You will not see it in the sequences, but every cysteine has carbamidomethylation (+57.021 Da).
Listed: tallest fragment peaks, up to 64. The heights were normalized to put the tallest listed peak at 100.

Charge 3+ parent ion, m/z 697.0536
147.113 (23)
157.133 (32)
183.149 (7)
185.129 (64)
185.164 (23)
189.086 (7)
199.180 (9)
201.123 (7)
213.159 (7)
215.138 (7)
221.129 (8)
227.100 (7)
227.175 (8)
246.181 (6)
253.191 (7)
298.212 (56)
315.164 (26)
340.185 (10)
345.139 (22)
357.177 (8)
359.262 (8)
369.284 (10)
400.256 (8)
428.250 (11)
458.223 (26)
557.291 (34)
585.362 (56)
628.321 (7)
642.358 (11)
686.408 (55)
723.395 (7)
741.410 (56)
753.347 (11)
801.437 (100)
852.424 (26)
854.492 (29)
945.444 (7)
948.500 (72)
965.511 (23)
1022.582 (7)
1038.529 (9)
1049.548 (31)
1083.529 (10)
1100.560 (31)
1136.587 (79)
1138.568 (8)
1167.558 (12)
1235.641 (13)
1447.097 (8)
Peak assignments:
147.113,y1+
246.181,y2+
359.262,y3+
585.362,y5+
686.408,y6+
801.437,y7+
948.500,y8+
1049.548,y9+
1136.587,y10+
1235.641,y11+
185.129,b2+
298.212,b3+
741.410,b8+
854.492,b9+
723.395,b8-H2O+
1022.582,b11-H2O+
157.133,a2+
185.164,int LV-CO
189.086,int ST
201.123,int VT
213.159,int LV
227.100,int PE
315.164,int VTGG
340.185,int PEL
345.139,int TGGE
357.177,int GGEI
Assignment: LALVTGGEIVSTFDTPELVK
Match probability: 0.99
Calculated monoisotopic mass: 2088.1354 Da | Error: +1.7 ppm | Bond coverage: 13 of 19 | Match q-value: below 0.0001 | From protein: T-complex protein 1 subunit beta (NEZAVI_LOCUS15878, A0A9P0HVV9) | Location: 322-341 | Protein's organism: Nezara viridula

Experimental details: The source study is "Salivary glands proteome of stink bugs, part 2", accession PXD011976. The sample was obtained from Nezara viridula. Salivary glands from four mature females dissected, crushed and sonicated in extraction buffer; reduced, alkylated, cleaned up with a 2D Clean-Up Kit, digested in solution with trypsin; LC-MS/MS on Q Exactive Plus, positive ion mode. Conditions of this sample: material: salivary glands; sex and stage: mature female; extract: soluble protein extract, trypsin digest. Digest: trypsin. Spectra were acquired on Q Exactive Plus.